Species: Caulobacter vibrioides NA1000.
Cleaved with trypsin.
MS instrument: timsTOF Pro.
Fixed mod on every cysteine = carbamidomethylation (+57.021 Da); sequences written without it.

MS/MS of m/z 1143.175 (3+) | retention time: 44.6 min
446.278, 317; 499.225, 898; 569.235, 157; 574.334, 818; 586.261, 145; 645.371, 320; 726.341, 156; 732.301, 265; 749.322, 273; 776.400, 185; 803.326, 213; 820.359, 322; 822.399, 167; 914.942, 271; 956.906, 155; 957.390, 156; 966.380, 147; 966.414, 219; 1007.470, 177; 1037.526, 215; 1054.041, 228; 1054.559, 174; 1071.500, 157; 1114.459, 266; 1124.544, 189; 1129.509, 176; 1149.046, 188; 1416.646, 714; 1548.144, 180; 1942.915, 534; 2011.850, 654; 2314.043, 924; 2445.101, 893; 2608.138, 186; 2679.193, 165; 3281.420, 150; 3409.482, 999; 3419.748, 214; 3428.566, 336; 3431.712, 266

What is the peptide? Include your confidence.
NNGNVSYAYMGDGAANQGQVYESFNMAQLWK (confident)

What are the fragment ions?
- 446.278: y3
- 499.225: b5
- 569.235: b6-NH3
- 574.334: y4
- 586.261: b6
- 645.371: y5
- 732.301: b7-NH3
- 749.322: b7
- 776.400: y6
- 803.326: b8-NH3
- 820.359: b8
- 822.399: y13++
- 914.942: y15++
- 966.380: b9-NH3
- 1007.470: y17++
- 1037.526: y8
- 1071.500: y19++
- 1114.459: b10
- 1124.544: y9
- 1416.646: y11
- 1942.915: y16
- 2011.850: b20
- 2314.043: y21
- 2445.101: y22
- 2608.138: y23
- 2679.193: y24
- 3281.420: b30